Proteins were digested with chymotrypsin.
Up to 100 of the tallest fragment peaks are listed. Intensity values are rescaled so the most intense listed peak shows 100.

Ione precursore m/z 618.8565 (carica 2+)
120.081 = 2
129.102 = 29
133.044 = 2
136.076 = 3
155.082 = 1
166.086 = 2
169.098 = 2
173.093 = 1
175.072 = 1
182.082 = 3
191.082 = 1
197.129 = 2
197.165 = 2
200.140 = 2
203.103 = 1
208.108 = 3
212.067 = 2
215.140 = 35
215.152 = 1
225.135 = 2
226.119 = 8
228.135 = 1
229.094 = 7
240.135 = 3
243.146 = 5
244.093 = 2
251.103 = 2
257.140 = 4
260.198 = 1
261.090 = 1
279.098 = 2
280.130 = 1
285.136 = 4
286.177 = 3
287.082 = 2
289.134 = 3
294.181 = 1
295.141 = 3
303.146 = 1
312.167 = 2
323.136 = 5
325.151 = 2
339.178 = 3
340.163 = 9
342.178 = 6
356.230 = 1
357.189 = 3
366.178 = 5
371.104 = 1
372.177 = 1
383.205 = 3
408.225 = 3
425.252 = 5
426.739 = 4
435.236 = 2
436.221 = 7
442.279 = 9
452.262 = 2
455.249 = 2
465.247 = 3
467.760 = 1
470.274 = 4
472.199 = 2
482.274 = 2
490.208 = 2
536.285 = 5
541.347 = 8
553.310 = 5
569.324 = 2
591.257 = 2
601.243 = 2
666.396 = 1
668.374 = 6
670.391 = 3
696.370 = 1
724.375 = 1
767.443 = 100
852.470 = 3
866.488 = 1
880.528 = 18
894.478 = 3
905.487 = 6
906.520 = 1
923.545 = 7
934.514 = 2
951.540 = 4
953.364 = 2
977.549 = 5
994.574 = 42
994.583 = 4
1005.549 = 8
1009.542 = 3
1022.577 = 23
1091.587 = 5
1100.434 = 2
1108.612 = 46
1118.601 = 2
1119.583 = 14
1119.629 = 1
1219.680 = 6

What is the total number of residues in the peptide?
It has 11 residues.

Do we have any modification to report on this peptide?
The answer is no.

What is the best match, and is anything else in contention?
KNNLPERVAPV
Probability correct: 99%

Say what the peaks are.
y(7) = 767.443; y(10) = 1108.612; y(9) = 994.574; y(2) = 215.140; b(9) = 1022.577; y(8) = 880.528; b(3)-NH3 = 340.163; a(4) = 442.279; b(9)-NH3 = 1005.549; b(2)-NH3 = 226.119; y(5) = 541.347; int. NN = 229.094; a(8) = 923.545; a(6) = 668.374; int. NNL = 342.178; y(9)-NH3 = 977.549; y(10)-NH3 = 1091.587; int. PERVA = 553.310; b(2) = 243.146; a(9) = 994.583; b(4) = 470.274; b(7)^2+ = 426.739; b(8) = 951.540; b(3) = 357.189; int. PER = 383.205; b(7) = 852.470; b(3)-H2O = 339.178; y(3) = 286.177; y(6) = 670.391; b(2)-H2O = 225.135; int. NL-CO = 200.140; b(8)-NH3 = 934.514; int. PERV = 482.274; int. AP = 169.098; b(4)-H2O = 452.262; y(2)-H2O = 197.129; b(10) = 1119.629; b(8)-NH3^2+ = 467.760; int. NL = 228.135; b(6) = 696.370; a(2) = 215.152

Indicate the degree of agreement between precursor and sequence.
Referenced to the computed m/z of 618.8566, the error is -0.1 ppm.

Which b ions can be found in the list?
b2, b3, b4, b6, b7, b8, b9 and b10.

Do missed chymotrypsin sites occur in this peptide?
None present.

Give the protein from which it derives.
Probable electron transfer flavoprotein subunit alpha, mitochondrial (F27D4.1, Q93615), residues 86 to 96.